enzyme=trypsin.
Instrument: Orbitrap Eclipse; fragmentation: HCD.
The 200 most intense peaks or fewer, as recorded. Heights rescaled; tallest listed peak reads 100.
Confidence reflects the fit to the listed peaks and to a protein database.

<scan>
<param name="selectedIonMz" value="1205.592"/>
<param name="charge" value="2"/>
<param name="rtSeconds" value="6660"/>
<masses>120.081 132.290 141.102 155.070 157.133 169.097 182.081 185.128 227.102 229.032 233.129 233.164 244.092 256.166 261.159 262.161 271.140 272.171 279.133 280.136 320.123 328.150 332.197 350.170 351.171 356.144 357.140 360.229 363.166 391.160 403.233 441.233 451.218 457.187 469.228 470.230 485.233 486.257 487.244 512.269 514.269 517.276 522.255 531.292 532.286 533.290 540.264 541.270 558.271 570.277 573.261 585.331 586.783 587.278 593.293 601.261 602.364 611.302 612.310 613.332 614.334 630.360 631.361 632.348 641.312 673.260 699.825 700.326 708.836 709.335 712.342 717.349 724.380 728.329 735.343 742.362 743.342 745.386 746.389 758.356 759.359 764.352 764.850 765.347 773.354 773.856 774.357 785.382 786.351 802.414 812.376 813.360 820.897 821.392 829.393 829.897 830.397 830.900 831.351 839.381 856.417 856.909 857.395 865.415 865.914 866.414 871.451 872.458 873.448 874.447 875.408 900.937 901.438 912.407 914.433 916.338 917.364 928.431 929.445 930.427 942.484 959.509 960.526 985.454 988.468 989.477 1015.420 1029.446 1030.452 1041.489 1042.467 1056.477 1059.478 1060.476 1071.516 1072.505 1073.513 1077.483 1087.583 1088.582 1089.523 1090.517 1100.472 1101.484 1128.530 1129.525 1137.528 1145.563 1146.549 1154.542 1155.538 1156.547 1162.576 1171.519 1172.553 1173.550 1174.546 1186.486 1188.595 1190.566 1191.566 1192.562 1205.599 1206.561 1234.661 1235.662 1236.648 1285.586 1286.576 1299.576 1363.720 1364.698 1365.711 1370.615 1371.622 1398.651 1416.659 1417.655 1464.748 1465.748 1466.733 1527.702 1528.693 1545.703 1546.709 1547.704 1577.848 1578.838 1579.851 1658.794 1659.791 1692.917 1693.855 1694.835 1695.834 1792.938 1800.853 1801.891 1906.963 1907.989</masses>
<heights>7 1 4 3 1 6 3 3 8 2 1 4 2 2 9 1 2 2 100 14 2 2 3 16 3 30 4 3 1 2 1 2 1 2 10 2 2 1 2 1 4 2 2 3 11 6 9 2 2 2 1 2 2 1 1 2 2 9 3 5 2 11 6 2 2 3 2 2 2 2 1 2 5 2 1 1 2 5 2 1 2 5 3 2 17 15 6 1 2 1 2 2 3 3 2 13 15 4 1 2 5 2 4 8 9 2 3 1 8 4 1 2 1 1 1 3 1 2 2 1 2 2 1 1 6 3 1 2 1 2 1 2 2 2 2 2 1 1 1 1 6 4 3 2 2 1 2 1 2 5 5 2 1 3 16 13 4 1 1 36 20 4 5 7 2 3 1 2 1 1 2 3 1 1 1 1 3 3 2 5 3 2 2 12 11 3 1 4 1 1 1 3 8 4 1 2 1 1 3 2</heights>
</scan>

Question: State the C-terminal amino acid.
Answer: Y, that is, tyrosine.

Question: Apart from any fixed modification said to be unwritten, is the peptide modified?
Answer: The answer is no.

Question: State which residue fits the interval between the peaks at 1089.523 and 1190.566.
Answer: The observed gap, 101.043, agrees with the residue mass of threonine (T), 101.048.

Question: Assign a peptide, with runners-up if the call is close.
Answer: {"IFVGNVDGADTTPEELAALFAPY": 0.99}

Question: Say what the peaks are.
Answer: 279.133 y2 | 1190.566 b12 | 356.144 internal-PEE | 1191.566 b12 iso1 | 1172.553 b12-H2O | 350.170 y3 | 280.136 y2 iso1 | 1173.550 b12-H2O iso1 | 1545.703 b15 | 1546.709 b15 iso1 | 630.360 b6 | 469.228 internal-PEEL | 540.264 internal-PEELA | 261.159 b2 | 611.302 internal-PEELAA | 873.448 b9 | 227.102 internal-PE | 120.081 imm. F | 988.468 b10 | 169.097 internal-AP | 631.361 b6 iso1 | 1089.523 b11 | 745.386 b7 | 613.332 b6-NH3 | 1205.599 p²⁺ | 856.417 b9-NH3 | 874.447 b9 iso1 | 233.164 a2 | 1192.562 b12 iso2 | 514.269 b5-NH3 | 1174.546 b12-H2O iso2 | 141.102 internal-AP-CO | 1090.517 b11 iso1 | 531.292 b5 | 1416.659 b14 | 1547.704 b15 iso2 | 1417.655 b14 iso1 | 351.171 y3 iso1 | 612.310 internal-PEELAA iso1 | 182.081 y1 | 185.128 internal-LA | 989.477 b10 iso1 | 360.229 b3 | 332.197 internal-ALF | 541.270 internal-PEELA iso1 | 328.150 internal-TPE | 470.230 internal-PEEL iso1 | 1528.693 b15-H2O iso1 | 244.092 internal-DGA | 1071.516 b11-H2O | 256.166 internal-LAA | 271.140 internal-VGN | 602.364 a6 | 614.334 b6-NH3 iso1 | 746.389 b7 iso1 | 1527.702 b15-H2O | 1398.651 b14-H2O | 403.233 internal-AALF | 1800.853 b18 | 785.382 b8-NH3 | 157.133 internal-LA-CO | 1658.794 b16 | 1659.791 b16 iso1 | 1162.576 a12 | 802.414 b8 | 262.161 b2 iso1

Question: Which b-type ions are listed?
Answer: b2, b3, b5, b6, b7, b8, b9, b10, b11, b12, b14, b15, b16 and b18.

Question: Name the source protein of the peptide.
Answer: RNA-binding protein 14 (RBM14, Q96PK6), residues 3 to 25.